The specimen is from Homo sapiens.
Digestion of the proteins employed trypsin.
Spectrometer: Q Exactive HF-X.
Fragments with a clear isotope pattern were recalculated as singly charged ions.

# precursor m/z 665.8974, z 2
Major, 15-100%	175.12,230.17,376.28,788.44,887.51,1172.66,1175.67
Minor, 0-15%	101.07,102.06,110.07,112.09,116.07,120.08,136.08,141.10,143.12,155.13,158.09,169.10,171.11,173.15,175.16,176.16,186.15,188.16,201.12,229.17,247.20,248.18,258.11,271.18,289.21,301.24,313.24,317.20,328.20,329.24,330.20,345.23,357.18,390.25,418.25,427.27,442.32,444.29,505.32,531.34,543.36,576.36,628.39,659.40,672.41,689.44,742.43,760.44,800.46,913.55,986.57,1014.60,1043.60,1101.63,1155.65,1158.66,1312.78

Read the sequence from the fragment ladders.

Neutral precursor mass: 1329.780 Da, from m/z 665.8974 at charge 2+.

y ladder, starting at 19.018 for water plus a proton, read from the C-terminus:
y1 175.12: +156.10 = R
y3 345.23: +170.11 = possibly A + V, or G + L/I (order not shown)
y4 444.29: +99.06 = V
y5 543.36: +99.07 = V
y6 672.41: +129.05 = E
y7 800.46: +128.05 = Q
y8 913.55: +113.09 = L/I
y9 1014.60: +101.05 = T
Remaining mass between the last y ion and MH+: 316.19 = S with the terminal +229.16

Series: b; read from: N-terminus; start: a proton (1.007):
b1 317.20: +316.19 = S with the terminal +229.16
b2 418.25: +101.05 = T
b3 531.34: +113.09 = L/I
b4 659.40: +128.06 = Q
b5 788.44: +129.04 = E
b6 887.51: +99.07 = V
b7 986.57: +99.06 = V
b8 1043.60: +57.03 = G
From the final b ion to the full peptide (MH+, water subtracted): 269.18 = possibly L/I + R (order not shown)

Between the cleavages of b 1043.60 and y 175.12, by the precursor mass: 113.07 = L/I

With a calculated mass of 1329.782 Da, (tmt)-STLQEVVGIR is the matched peptide. Caveat: nothing in these steps tells L from I.

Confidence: 0.99
Peak labels: 175.12 [y1], 345.23 [y3], 444.29 [y4], 543.36 [y5], 672.41 [y6], 800.46 [y7], 913.55 [y8], 1014.60 [y9], 317.20 [b1], 418.25 [b2], 531.34 [b3], 659.40 [b4], 788.44 [b5], 887.51 [b6], 986.57 [b7], 1043.60 [b8], 158.09 [y1-NH3], 271.18 [y2-NH3], 328.20 [y3-NH3], 427.27 [y4-NH3], 289.21 [a1], 390.25 [a2], 760.44 [a5], 357.18 [int(QEV)], 101.07 [imm(Q)], 102.06 [imm(E)], 112.09 [imm(R-NH3)], 230.17 [intact tag]